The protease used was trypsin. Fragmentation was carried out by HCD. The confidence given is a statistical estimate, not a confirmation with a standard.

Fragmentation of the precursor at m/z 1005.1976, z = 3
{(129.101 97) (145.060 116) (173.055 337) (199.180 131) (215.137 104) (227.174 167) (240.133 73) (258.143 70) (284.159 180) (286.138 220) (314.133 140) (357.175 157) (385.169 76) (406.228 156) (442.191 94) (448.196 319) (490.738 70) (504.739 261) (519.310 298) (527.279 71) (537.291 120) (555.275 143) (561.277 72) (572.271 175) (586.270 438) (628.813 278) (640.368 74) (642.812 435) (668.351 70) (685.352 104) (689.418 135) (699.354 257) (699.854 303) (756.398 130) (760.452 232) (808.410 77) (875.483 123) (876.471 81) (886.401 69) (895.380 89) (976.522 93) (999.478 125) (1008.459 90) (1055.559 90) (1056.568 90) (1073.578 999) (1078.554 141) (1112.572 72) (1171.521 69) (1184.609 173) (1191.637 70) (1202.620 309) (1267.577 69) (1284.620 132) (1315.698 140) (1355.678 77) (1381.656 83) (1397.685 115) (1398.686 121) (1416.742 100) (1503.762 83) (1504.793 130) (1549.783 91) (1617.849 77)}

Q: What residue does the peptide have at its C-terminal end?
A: Lysine (K).

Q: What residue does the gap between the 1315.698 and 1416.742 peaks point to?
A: The peaks are 101.044 apart, matching threonine (T) with residue mass 101.048.

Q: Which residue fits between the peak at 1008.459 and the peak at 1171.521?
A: The gap is 163.062, which matches tyrosine (Y), residue mass 163.063.

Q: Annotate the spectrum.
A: 406.228 y4 | 519.310 y5 | 689.418 y7 | 760.452 y8 | 875.483 y9 | 976.522 y10 | 1073.578 y11 | 537.291 y11^2 | 1202.620 y12 | 1315.698 y13 | 1416.742 y14 | 1503.762 y15 | 173.055 b1 | 286.138 b2 | 895.380 b7 | 448.196 b7^2 | 1008.459 b8 | 504.739 b8^2 | 1171.521 b9 | 586.270 b9^2 | 1284.620 b10 | 642.812 b10^2 | 1397.685 b11 | 699.354 b11^2 | 129.101 y1-H2O | 1055.559 y11-H2O | 1184.609 y12-H2O | 1267.577 b10-NH3 | 145.060 a1 | 258.143 a2 | 199.180 int. IL-CO | 215.137 int. TL | 227.174 int. IL | 314.133 int. PTD | 357.175 int. DAGI | 385.169 int. PTDA | 442.191 int. PTDAG | 555.275 int. PTDAGI | 699.854 b11^2 M+1 | 1056.568 y11-H2O M+1 | 1398.686 b11 M+1

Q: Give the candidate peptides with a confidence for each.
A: (+43.01)-EIDKNDHLYILLSTLEPTDAGILGTTK (99%)

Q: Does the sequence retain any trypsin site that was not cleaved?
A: 1 missed: after K4.

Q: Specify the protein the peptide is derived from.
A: Melanoma-associated antigen D2 (MAGED2, Q9UNF1), residues 338 to 364.